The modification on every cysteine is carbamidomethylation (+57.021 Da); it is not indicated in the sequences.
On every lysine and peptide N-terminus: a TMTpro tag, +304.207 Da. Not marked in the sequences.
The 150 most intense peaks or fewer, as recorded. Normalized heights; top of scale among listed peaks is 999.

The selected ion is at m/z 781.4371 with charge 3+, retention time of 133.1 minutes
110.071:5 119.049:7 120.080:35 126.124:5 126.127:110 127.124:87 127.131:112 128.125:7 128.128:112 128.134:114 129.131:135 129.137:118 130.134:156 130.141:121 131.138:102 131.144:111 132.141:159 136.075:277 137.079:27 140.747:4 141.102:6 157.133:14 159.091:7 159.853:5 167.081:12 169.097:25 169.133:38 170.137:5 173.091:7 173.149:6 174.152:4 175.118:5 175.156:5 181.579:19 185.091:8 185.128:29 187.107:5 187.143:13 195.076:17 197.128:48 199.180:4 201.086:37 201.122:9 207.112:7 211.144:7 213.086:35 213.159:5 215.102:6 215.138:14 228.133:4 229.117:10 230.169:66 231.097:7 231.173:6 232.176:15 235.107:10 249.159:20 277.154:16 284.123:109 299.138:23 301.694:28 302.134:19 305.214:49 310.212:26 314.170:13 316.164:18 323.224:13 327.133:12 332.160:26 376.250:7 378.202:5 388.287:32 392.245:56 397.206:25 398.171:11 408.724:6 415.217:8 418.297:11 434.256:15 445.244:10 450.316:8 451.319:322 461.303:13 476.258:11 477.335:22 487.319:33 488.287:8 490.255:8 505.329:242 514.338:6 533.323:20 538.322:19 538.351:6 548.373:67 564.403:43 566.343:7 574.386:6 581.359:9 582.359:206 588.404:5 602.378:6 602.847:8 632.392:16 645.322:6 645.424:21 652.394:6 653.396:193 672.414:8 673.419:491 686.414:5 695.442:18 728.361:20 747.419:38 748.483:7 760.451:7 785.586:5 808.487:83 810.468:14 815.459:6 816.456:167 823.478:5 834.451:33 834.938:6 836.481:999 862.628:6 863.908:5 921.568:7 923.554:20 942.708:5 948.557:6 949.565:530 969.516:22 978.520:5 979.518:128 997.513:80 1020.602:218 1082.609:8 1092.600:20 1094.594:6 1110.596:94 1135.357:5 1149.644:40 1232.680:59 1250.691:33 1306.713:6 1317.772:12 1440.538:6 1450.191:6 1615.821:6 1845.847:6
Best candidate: SIPAYLAETLYYAMK 0.99
Mods: only the fixed ones
Theoretical neutral mass: 2341.2889 Da
Explained intensity: 84%
Protein: Annexin A5 (Anxa5, P48036)
Species: Mus musculus
Stretches of unproven order: none
Identified fragments:
b5 836.48
b6 949.57
b4 673.42
y1 451.32
immonium Y 136.08
b2 505.33
b7 1020.60
y2 582.36
y3 653.40
y4 816.46
reporter ion 132.14
reporter ion 130.13
reporter ion 129.13
y5 979.52
reporter ion 130.14
reporter ion 129.14
reporter ion 128.13
reporter ion 127.13
reporter ion 128.13
reporter ion 131.14
reporter ion 126.13
int(AET-H2O) 284.12
reporter ion 131.14
reporter ion 127.12
a5 808.49
b9-H2O 1232.68
b1 392.25
whole tag 305.21
int(TL-H2O) 197.13
b8 1149.64
int(AE) 201.09
int(ET-H2O) 213.09
b9 1250.69
b2-H2O 487.32
int(LA) 185.13
immonium Y 13C 137.08
int(PAY) 332.16
int(PA) 169.10
int(YY-CO) 299.14
a2 477.34
a4 645.42
y6 1092.60
int(YL-CO) 249.16
int(AET) 302.13
int(YL) 277.15
int(LA-CO) 157.13
int(TL) 215.14
int(TL-CO) 187.14
int(LAE) 314.17
int(YY) 327.13
int(YYA) 398.17
int(IPAY) 445.24
int(AY) 235.11
int(LAET) 415.22
a6 921.57
int(AY-CO) 207.11
int(AE-CO) 173.09
int(ET) 231.10
reporter ion 128.13
int(IP) 211.14
a3 574.39
int(PAYLAE) 645.32
b3 602.38
int(PA-CO) 141.10
reporter ion 126.12
int(TLY) 378.20
Looks chimeric with: EVVDSYLPVILDMIK, charge 3, m/z 781.46; its peaks: b2 533.32, y2 564.40, b3 632.39, y3 695.44, b4 747.42, y4 810.47, b5 834.45, y5 923.55, b6 997.51, b7 1110.60, b9 1306.71

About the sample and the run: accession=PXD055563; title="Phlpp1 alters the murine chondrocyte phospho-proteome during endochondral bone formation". Sample organism: Mus musculus. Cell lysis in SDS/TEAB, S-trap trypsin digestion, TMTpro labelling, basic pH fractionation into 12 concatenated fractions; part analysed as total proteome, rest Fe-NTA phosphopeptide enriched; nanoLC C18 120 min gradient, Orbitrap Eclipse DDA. Conditions of this sample: material: chondrocytes; extract: total protein (unenriched); fraction: 12. Proteolytic enzyme: trypsin.